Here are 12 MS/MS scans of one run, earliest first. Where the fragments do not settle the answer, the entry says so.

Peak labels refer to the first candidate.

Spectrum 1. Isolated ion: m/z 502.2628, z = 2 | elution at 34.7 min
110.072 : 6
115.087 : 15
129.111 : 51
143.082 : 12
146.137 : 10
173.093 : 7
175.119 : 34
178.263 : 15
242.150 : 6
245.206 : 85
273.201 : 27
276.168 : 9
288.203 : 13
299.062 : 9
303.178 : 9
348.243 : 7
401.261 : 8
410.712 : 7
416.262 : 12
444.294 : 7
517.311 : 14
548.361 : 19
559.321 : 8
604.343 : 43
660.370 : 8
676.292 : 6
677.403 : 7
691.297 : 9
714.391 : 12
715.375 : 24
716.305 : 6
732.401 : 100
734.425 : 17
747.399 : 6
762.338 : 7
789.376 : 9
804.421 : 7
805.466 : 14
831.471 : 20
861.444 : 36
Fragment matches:
mz,ion
175.12,y1 +R
303.18,y3 +GA
804.42,y8
861.44,y9 +G
143.08,b2 +AA
115.09,a2
Top hit: AAGELASTGAR
How sure: possible
Measured neutral mass: 1002.511 Da

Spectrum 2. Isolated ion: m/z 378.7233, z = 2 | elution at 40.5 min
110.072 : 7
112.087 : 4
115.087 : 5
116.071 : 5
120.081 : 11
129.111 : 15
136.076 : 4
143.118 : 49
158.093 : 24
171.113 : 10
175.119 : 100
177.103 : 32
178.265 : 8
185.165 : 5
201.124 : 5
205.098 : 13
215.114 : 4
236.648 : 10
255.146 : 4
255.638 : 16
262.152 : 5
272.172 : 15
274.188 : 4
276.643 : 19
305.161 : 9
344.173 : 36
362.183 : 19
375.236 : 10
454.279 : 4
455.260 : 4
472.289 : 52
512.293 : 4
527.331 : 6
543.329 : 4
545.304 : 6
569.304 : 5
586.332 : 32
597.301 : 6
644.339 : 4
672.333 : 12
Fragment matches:
mz,ion
175.12,y1 +R
274.19,y2 +V
375.24,y3 +T
472.29,y4 +P
236.65,y4^2
586.33,y5 +N
171.11,b2 +GL
158.09,y1-17
454.28,y4-18
455.26,y4-17
569.30,y5-17
143.12,a2
201.12,internal TV
112.09,immonium R-17
Top hit: GLNPTVR
How sure: probable
Precursor mass error: +4.0 ppm | Bond coverage: 5 of 6 | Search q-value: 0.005 | Protein match: Cystathionine gamma-synthase protein (mdeAe, Q2K0N3) | Measured neutral mass: 755.432 Da

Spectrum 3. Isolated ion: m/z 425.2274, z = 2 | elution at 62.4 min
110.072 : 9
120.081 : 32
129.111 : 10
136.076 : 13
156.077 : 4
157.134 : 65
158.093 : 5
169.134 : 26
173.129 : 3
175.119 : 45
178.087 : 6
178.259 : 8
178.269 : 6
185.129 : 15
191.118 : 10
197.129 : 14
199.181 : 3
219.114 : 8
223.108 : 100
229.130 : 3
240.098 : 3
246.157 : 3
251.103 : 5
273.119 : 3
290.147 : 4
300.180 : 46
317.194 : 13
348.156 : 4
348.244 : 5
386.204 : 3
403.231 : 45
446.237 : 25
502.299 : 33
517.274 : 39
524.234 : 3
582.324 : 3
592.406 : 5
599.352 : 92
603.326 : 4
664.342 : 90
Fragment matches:
mz,ion
175.12,y1 +R
290.15,y2 +D
403.23,y3 +L
502.30,y4 +V
599.35,y5 +P
300.18,y5^2
251.10,b2 +SY
348.16,b3 +P
158.09,y1-17
273.12,y2-17
386.20,y3-17
582.32,y5-17
223.11,a2
169.13,internal PV-28
197.13,internal PV
136.08,immonium Y
Top hit: SYPVLDR
How sure: probable
Precursor mass error: +1.2 ppm | Bond coverage: 5 of 6 | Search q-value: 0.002 | Protein match: Multifunctional fusion protein (secD1, Q2KCI9) | Measured neutral mass: 848.440 Da
Likely interfering peptide: AIFAEAAR (2+, m/z 424.74): b2 185.13, y2 246.16, y3 317.19, y4 446.24, y5 517.27, y6 664.34

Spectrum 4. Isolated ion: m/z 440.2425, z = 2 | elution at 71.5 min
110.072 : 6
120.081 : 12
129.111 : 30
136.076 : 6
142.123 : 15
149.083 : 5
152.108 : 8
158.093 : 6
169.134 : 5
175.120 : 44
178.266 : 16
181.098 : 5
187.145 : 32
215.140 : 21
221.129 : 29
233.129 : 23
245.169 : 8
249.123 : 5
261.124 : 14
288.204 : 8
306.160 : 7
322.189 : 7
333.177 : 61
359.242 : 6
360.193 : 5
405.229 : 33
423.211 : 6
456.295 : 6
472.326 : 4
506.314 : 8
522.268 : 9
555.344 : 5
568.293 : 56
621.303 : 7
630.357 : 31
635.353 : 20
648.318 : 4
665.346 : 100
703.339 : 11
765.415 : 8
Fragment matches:
mz,ion
175.12,y1 +R
306.16,y2 +M
405.23,y3 +V
568.29,y4 +Y
665.35,y5 +P
333.18,y5^2
215.14,b2 +LT
158.09,y1-17
648.32,y5-17
187.15,a2
233.13,internal PY-28
261.12,internal PY
360.19,internal PYV
136.08,immonium Y
Top hit: LTPYVMR
How sure: probable
Precursor mass error: +2.3 ppm | Bond coverage: 5 of 6 | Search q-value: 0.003 | Measured neutral mass: 878.470 Da

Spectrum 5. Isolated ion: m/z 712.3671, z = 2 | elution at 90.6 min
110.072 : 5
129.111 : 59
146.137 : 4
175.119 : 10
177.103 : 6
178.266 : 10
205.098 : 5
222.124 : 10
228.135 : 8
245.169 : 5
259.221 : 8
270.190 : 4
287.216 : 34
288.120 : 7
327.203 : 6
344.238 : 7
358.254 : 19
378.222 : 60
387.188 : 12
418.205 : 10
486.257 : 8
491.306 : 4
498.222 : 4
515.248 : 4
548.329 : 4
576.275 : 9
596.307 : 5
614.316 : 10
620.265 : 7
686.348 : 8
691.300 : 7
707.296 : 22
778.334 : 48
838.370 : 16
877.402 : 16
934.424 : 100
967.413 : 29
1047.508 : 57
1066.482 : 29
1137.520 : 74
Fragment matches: none
Top hit: unknown
Measured neutral mass: 1422.720 Da

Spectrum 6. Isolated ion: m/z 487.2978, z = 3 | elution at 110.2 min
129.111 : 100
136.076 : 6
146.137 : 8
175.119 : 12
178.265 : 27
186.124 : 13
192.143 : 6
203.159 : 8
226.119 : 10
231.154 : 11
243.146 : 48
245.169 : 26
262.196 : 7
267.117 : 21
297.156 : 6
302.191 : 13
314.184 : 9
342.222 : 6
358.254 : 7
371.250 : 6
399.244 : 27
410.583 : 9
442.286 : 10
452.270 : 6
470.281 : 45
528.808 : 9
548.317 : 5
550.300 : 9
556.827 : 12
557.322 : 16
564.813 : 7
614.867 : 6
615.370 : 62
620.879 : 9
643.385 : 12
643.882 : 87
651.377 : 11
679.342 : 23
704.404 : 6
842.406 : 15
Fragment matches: none
Top hit: none found
Measured neutral mass: 1458.872 Da

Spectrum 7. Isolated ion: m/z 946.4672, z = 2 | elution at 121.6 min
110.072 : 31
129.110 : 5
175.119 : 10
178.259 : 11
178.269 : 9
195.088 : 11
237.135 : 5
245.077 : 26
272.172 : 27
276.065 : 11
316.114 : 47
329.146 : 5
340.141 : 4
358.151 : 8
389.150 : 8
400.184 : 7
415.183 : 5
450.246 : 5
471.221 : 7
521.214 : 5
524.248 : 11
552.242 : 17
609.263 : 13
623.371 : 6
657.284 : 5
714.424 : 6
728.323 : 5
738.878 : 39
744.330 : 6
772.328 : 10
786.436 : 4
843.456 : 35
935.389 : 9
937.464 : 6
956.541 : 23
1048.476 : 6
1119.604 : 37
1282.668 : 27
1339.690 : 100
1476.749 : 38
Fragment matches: none
Top hit: unknown
Measured neutral mass: 1890.920 Da

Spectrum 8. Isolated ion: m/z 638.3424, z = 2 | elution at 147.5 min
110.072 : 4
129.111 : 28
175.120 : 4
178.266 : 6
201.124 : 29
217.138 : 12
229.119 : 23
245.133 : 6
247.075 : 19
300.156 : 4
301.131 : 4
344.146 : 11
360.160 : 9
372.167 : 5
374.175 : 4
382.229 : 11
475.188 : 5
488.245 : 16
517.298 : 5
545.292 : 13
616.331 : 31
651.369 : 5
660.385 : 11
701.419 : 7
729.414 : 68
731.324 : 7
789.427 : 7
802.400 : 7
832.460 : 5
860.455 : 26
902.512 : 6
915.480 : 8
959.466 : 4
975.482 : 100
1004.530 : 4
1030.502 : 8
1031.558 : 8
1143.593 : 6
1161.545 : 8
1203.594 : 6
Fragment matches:
mz,ion
175.12,y1 +R
660.39,y5
789.43,y6 +E
902.51,y7 +I
1031.56,y8 +E
245.13,b2 +ML
374.18,b3 +E
217.14,a2
Top hit: MLEIEPFLQR
How sure: probable
Precursor mass error: +0.7 ppm | Bond coverage: 5 of 9 | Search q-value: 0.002 | Protein match: Probable sugar ABC transporter, ATP-binding protein (RHE_CH02071, Q2K8I1) | Measured neutral mass: 1274.670 Da

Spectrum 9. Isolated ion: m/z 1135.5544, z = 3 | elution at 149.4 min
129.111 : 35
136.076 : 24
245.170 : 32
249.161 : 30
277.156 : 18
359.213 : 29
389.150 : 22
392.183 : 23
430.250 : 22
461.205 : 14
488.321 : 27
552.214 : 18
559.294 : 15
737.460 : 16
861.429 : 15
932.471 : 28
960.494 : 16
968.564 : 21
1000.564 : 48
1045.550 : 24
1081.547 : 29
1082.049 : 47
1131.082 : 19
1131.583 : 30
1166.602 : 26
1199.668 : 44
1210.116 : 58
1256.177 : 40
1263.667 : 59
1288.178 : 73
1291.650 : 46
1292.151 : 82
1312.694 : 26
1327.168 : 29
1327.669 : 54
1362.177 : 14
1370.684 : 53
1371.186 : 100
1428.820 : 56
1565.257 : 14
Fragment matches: none
Top hit: unknown
Measured neutral mass: 3403.641 Da

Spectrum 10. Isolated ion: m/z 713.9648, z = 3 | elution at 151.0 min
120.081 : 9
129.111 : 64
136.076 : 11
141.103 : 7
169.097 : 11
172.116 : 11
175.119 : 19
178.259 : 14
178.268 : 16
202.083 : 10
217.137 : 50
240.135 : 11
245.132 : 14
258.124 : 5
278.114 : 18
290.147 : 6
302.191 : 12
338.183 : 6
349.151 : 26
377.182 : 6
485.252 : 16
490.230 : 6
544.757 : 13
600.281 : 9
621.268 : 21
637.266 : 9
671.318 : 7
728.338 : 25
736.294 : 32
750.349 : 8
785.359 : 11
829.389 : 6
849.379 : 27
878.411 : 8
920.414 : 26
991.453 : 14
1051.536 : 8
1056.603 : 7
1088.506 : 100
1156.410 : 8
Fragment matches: none
Top hit: unidentified
Measured neutral mass: 2138.873 Da

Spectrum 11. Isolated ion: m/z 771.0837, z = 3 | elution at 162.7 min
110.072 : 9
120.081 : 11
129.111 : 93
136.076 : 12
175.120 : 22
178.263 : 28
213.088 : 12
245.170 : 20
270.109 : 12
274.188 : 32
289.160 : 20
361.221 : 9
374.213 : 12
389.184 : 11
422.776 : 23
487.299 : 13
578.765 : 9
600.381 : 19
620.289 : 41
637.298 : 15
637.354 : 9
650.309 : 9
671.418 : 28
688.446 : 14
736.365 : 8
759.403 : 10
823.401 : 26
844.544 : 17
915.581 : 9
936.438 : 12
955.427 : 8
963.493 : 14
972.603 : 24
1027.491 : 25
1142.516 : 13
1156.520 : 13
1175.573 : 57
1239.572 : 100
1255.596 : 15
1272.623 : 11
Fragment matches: none
Top hit: no confident match
Measured neutral mass: 2310.229 Da

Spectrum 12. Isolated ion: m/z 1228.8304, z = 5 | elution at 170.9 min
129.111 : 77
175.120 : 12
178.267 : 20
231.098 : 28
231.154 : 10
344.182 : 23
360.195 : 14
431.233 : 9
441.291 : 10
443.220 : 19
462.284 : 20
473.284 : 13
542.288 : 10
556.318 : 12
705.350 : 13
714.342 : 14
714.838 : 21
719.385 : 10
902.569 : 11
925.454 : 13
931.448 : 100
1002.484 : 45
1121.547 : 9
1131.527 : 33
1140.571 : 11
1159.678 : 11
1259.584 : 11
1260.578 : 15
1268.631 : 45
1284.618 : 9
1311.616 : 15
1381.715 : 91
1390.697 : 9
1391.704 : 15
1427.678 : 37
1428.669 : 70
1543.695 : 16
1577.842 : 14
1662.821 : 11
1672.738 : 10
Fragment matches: none
Top hit: no peptide assigned
Measured neutral mass: 6139.116 Da

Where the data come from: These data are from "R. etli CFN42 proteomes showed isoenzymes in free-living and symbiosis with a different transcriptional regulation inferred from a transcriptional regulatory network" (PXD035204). This sample is of Rhizobium etli CFN 42 origin. Comparative proteomics of Rhizobium etli CFN42 grown free-living for 6 h in ammonium-succinate minimal medium versus bacteroids isolated from Phaseolus vulgaris nodules at 18 days post-inoculation. Protein profiles were used to identify condition-specific isoenzymes and to infer transcriptional regulatory networks for each state. Digestion: trypsin. Note that the data were acquired on LTQ with HCD fragmentation.